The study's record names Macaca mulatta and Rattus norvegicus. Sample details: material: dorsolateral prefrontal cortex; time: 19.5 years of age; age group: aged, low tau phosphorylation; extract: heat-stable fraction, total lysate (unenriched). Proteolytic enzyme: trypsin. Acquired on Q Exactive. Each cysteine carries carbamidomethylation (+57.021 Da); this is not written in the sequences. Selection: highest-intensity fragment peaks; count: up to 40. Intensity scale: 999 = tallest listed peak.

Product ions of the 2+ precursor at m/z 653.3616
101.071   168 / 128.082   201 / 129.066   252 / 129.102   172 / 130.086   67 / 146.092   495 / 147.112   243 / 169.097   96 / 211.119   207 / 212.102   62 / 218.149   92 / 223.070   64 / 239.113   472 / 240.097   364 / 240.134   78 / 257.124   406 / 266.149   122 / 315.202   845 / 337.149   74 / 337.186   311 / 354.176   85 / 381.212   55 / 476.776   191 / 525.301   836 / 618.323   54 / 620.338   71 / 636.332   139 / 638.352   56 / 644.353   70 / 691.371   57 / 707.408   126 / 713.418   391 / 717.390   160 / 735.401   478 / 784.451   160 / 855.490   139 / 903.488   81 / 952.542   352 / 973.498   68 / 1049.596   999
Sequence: QQPPAAPTTVPAK - high, 99%
PTMs: none; Elemental formula: C58H96N16O18; Precursor error: -0.2 ppm; Matched intensity: 73%; Backbone bonds with an ion: 8 of 12; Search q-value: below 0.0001; Protein match: BM88 antigen (EGK_05829, A0A8J8Y4J7); Organism: Macaca mulatta; Neutral mass: 1304.709 Da; Stretches of unproven order: P7-V10
Ions assigned:
y1: 147.112
y2: 218.149
y3: 315.202
y7: 713.418
y8: 784.451
y9: 855.490
y10: 952.542
y10(2+): 476.776
y11: 1049.596
y11(2+): 525.301
b2: 257.124
b3: 354.176
y1-H2O: 129.102
y1-NH3: 130.086
b2-H2O: 239.113
b2-NH3: 240.097
b3-NH3: 337.149
b10-H2O: 973.498
a1: 101.071
prec-H2O(2+): 644.353
internal PA: 169.097
internal PAA: 240.134
internal PPA: 266.149
internal PPAA: 337.186